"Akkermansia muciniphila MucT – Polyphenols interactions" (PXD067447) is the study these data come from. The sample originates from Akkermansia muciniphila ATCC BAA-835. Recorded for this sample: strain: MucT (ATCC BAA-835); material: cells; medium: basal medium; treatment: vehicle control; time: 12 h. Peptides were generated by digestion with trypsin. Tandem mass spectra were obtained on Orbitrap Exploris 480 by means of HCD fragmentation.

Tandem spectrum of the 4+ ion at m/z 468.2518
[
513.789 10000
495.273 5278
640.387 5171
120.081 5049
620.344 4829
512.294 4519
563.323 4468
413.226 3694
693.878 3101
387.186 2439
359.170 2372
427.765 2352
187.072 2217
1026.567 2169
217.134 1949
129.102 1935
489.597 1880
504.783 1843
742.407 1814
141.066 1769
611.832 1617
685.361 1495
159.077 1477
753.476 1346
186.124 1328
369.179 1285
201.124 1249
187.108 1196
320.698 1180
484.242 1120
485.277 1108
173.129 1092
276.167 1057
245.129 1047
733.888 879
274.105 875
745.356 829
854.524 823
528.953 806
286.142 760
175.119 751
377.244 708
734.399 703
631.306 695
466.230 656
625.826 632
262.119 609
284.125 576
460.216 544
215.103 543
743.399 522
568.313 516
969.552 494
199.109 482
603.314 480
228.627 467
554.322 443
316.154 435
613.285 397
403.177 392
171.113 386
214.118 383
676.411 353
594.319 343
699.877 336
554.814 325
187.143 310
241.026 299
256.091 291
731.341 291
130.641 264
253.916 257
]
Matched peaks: 120.081 [F immonium], 159.077 [a2], 171.113 [internal TP-28], 173.129 [internal VT-28], 175.119 [y1], 186.124 [internal NV-28], 187.072 [b2], 187.108 [internal DV-28], 199.109 [internal TP], 201.124 [internal VT], 214.118 [internal NV], 215.103 [internal DV], 217.134 [internal PF-28], 245.129 [internal PF], 262.119 [internal FN], 274.105 [internal GDT], 276.167 [y2], 286.142 [b3], 320.698 [y5^2+], 359.170 [internal PFN], 369.179 [b4-18], 377.244 [y6^2+], 387.186 [b4], 413.226 [y3], 427.765 [y7^2+], 460.216 [internal TPFN], 466.230 [b5-18], 484.242 [b5], 485.277 [y8^2+], 495.273 [y13^3+], 504.783 [y9-18^2+], 512.294 [y4], 513.789 [y9^2+], 528.953 [y14^3+], 554.322 [y10-18^2+], 554.814 [y10-17^2+], 563.323 [y10^2+], 603.314 [a6], 611.832 [y11-17^2+], 620.344 [y11^2+], 631.306 [b6], 640.387 [y5], 685.361 [y12-17^2+], 693.878 [y12^2+], 733.888 [y13-17^2+], 742.407 [y13^2+], 745.356 [b7], 753.476 [y6], 854.524 [y7], 969.552 [y8], 1026.567 [y9]
Top candidate: ADVTPFNVGDTIKVHTR
Conf.: confident
Close rivals: -
Elemental formula: C82H132N24O26
Bonds covered: 15 of 16
Source protein: Large ribosomal subunit protein bL19 (rplS, B2UM93)
Observed mass: 1868.978 Da
Order not fixed by the main ion series: A1-D2